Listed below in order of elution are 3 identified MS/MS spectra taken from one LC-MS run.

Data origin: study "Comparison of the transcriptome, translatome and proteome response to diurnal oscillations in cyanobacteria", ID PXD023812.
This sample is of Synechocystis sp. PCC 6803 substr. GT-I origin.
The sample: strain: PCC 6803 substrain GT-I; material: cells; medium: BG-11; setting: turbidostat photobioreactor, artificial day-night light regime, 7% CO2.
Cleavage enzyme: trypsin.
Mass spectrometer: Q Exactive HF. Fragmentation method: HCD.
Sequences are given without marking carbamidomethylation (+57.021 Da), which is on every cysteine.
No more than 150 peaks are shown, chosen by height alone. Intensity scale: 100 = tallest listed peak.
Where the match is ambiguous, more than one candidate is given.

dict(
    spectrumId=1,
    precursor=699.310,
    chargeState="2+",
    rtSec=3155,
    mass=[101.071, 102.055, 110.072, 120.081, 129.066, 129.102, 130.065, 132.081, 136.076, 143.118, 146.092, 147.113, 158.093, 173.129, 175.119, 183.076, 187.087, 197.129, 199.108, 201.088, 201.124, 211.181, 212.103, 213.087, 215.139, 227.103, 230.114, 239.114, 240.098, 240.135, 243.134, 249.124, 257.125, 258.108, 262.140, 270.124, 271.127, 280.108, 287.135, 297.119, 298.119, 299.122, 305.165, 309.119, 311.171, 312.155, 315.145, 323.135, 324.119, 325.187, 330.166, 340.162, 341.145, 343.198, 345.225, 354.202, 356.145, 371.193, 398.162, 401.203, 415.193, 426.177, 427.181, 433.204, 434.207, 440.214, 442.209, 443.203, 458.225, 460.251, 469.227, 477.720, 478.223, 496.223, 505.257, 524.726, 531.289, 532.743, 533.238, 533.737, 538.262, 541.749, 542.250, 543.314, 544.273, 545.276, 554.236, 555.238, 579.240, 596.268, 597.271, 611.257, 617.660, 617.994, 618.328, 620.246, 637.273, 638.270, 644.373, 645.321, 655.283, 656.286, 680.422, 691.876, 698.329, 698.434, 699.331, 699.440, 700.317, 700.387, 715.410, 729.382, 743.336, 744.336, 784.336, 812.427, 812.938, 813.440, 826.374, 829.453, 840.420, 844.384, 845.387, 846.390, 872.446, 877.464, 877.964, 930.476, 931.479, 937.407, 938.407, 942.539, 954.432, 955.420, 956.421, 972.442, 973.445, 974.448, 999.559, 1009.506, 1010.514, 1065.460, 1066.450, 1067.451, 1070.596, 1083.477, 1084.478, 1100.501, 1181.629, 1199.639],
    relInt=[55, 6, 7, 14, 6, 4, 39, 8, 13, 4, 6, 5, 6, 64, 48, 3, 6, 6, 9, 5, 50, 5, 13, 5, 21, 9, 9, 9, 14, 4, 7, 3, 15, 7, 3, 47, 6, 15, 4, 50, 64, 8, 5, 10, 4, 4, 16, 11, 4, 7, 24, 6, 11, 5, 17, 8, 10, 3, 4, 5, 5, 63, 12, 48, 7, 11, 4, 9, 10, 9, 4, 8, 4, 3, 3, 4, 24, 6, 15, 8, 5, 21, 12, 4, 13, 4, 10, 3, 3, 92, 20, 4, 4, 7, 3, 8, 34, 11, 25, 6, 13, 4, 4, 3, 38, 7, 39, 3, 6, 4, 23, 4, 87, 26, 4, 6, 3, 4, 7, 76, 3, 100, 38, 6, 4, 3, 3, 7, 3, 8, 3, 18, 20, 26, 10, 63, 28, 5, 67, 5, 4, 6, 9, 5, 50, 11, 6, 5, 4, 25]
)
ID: (-17.03)-QWQQTFYEER, 99%
Explained peaks: 101.071 (immonium Q) | 102.055 (immonium E) | 120.081 (immonium F) | 136.076 (immonium Y) | 158.093 (y1-NH3) | 175.119 (y1) | 212.103 (int. QT-H2O) | 230.114 (int. QT) | 249.124 (int. TF) | 257.125 (int. QQ) | 270.124 (a2) | 271.127 (a2+i) | 280.108 (b2-H2O) | 287.135 (y2-NH3) | 298.119 (b2) | 299.122 (b2+i) | 315.145 (int. WQ) | 415.193 (y3-H2O) | 426.177 (b3) | 427.181 (b3+i) | 433.204 (y3) | 434.207 (y3+i) | 443.203 (int. WQQ) | 477.720 (y7-H2O^2) | 478.223 (y7-H2O^2+i) | 541.749 (y8-H2O^2) | 542.250 (y8-H2O^2+i) | 554.236 (b4) | 555.238 (b4+i) | 579.240 (y4-NH3) | 596.268 (y4) | 597.271 (y4+i) | 637.273 (b5-H2O) | 638.270 (b5-H2O+i) | 655.283 (b5) | 656.286 (b5+i) | 743.336 (y5) | 744.336 (y5+i) | 784.336 (b6-H2O) | 826.374 (y6-H2O) | 844.384 (y6) | 845.387 (y6+i) | 846.390 (y6+2i) | 954.432 (y7-H2O) | 955.420 (y7-NH3) | 956.421 (y7-NH3+i) | 972.442 (y7) | 973.445 (y7+i) | 974.448 (y7+2i) | 1083.477 (y8-NH3) | 1084.478 (y8-NH3+i) | 1100.501 (y8)

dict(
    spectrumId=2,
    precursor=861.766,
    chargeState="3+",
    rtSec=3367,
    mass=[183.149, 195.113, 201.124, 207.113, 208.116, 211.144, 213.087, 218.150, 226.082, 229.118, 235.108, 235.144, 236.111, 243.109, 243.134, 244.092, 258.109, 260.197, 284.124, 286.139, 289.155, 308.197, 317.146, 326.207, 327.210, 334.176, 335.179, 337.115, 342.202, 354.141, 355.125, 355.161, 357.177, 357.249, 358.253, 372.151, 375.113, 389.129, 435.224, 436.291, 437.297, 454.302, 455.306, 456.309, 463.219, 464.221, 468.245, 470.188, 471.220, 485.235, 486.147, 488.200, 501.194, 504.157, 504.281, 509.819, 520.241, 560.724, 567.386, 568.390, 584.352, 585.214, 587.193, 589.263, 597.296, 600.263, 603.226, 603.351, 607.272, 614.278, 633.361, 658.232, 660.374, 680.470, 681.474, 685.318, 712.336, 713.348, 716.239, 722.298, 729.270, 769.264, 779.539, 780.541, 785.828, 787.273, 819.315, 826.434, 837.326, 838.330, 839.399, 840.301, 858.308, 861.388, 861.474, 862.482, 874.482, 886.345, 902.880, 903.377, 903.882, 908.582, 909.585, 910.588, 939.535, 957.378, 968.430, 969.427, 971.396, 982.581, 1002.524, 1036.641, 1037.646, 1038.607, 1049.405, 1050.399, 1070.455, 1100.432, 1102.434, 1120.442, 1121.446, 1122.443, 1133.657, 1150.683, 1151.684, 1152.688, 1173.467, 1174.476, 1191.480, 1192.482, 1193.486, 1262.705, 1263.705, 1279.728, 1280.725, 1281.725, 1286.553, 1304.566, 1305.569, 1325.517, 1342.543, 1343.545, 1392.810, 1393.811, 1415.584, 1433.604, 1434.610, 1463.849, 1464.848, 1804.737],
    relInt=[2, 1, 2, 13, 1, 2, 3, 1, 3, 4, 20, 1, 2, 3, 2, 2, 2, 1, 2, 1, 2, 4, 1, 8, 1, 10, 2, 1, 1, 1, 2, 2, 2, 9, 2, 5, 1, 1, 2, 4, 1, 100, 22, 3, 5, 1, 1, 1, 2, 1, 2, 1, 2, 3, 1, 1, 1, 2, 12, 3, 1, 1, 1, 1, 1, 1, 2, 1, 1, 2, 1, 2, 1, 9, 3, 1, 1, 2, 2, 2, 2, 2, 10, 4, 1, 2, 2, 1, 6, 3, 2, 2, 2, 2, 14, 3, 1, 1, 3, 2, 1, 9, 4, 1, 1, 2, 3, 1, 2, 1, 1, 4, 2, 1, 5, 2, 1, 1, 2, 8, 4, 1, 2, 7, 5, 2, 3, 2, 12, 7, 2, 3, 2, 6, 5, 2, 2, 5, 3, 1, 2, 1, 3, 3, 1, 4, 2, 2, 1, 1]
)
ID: AYVEGSDDPDAALENQEVILPPLK, 99%
Explained peaks: 183.149 (int. LP-CO) | 195.113 (int. PP) | 201.124 (int. VE-CO) | 207.113 (a2) | 208.116 (a2+i) | 211.144 (int. LP) | 213.087 (int. DP) | 226.082 (int. EN-H2O) | 229.118 (int. VE) | 235.108 (b2) | 236.111 (b2+i) | 243.109 (int. NQ) | 243.134 (int. LE) | 244.092 (int. EN) | 258.109 (int. QE) | 260.197 (y2) | 284.124 (int. PDA) | 286.139 (int. VEG) | 308.197 (int. LPP) | 334.176 (b3) | 335.179 (b3+i) | 342.202 (int. EVI) | 354.141 (int. ENQ-H2O) | 355.161 (int. PDAA) | 357.177 (int. LEN) | 357.249 (y3) | 358.253 (y3+i) | 372.151 (int. ENQ) | 375.113 (int. GSDD) | 389.129 (int. EGSD) | 435.224 (a4) | 436.291 (y4-H2O) | 437.297 (y4-H2O+i) | 454.302 (y4) | 455.306 (y4+i) | 456.309 (y4+2i) | 463.219 (b4) | 464.221 (b4+i) | 468.245 (int. PDAAL) | 471.220 (int. NQEV) | 485.235 (int. LENQ) | 501.194 (int. ENQE) | 509.819 (y9-H2O^2) | 520.241 (b5) | 567.386 (y5) | 568.390 (y5+i) | 589.263 (b6-H2O) | 607.272 (b6) | 680.470 (y6) | 681.474 (y6+i) | 722.298 (b7) | 779.539 (y7) | 780.541 (y7+i) | 819.315 (b8-H2O) | 837.326 (b8) | 838.330 (b8+i) | 908.582 (y8) | 909.585 (y8+i) | 910.588 (y8+2i) | 1036.641 (y9) | 1037.646 (y9+i) | 1049.405 (b10) | 1050.399 (b10+i) | 1102.434 (b11-H2O) | 1120.442 (b11) | 1121.446 (b11+i) | 1122.443 (b11+2i) | 1133.657 (y10-NH3) | 1150.683 (y10) | 1151.684 (y10+i) | 1152.688 (y10+2i) | 1173.467 (b12-H2O) | 1174.476 (b12-H2O+i) | 1191.480 (b12) | 1192.482 (b12+i) | 1193.486 (b12+2i) | 1262.705 (y11-NH3) | 1263.705 (y11-NH3+i) | 1279.728 (y11) | 1280.725 (y11+i) | 1281.725 (y11+2i) | 1286.553 (b13-H2O) | 1304.566 (b13) | 1305.569 (b13+i) | 1392.810 (y12) | 1393.811 (y12+i) | 1415.584 (b14-H2O) | 1433.604 (b14) | 1434.610 (b14+i) | 1463.849 (y13) | 1464.848 (y13+i) | 1804.737 (b17)

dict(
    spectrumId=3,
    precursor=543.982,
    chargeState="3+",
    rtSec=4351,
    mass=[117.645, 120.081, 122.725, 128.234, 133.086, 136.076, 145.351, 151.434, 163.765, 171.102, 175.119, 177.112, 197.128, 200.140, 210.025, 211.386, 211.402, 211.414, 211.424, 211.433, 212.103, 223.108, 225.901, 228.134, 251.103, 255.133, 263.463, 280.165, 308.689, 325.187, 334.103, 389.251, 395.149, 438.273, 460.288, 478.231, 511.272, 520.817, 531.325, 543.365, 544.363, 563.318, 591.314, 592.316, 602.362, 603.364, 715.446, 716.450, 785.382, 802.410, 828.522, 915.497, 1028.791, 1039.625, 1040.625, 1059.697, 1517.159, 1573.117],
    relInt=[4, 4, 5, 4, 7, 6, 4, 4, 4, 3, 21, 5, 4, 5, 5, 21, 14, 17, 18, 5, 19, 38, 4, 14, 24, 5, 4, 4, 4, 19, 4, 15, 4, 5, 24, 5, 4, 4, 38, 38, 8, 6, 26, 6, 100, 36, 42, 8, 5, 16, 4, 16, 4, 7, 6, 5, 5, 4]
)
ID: SYLNIPNIIAAALTR, 99%
Explained peaks: 136.076 (immonium Y) | 175.119 (y1) | 200.140 (int. LN-CO) | 212.103 (int. PN) | 223.108 (a2) | 228.134 (int. LN) | 251.103 (b2) | 325.187 (int. NIP) | 389.251 (y3) | 438.273 (int. LNIP) | 460.288 (y4) | 478.231 (b4) | 531.325 (y5) | 563.318 (a5) | 591.314 (b5) | 592.316 (b5+i) | 602.362 (y6) | 603.364 (y6+i) | 715.446 (y7) | 716.450 (y7+i) | 785.382 (b7-NH3) | 802.410 (b7) | 828.522 (y8) | 915.497 (b8) | 1039.625 (y10) | 1040.625 (y10+i)